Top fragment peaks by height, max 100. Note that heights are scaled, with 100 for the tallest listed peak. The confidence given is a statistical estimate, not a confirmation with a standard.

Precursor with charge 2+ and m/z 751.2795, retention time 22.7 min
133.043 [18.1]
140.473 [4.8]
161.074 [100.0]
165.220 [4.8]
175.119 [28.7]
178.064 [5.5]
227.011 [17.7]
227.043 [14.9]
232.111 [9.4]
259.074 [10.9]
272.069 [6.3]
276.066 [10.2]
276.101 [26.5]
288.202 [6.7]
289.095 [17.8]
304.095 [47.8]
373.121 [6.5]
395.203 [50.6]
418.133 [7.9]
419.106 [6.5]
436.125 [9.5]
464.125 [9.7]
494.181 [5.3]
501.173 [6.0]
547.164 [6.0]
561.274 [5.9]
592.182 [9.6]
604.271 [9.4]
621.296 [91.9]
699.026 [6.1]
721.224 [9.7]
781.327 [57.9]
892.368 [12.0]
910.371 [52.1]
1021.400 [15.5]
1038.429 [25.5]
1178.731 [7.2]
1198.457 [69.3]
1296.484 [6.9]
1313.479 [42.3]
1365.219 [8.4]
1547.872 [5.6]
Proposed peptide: [Carbamidomethyl]-MDC[Carbamidomethyl]QEC[Carbamidomethyl]PEGYR (probable, 90%)
PTMs: carbamidomethylation on the N-terminus, carbamidomethylation on C3 and carbamidomethylation on C6; Elemental formula: C58H88N18O23S3; Calculated mass: 1500.5432 Da; Bonds covered: 8 of 10; From protein: Filamin-A (FLNA, P21333); Position in protein: 2474-2484; Organism: Homo sapiens
Annotated peaks:
C(cam) immonium	133.043
a1	161.074
y1	175.119
internal DC[Carbamidomethyl]	276.066
a2	276.101
internal C[Carbamidomethyl]Q	289.095
b2	304.095
y3	395.203
b3	464.125
b4	592.182
y5-NH3	604.271
y5	621.296
b5	721.224
y6	781.327
y7	910.371
y8-NH3	1021.400
y8	1038.429
y9	1198.457
y10	1313.479

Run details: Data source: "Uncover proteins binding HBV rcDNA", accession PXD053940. Organism: Homo sapiens. Recorded for this sample: strain: HepG2-NTCP-K7; material: cell extract; time: 5 min; extract: streptavidin bead pull-down, urea elution. Enzyme: trypsin. Which instrument and fragmentation? Orbitrap Exploris 480 and HCD.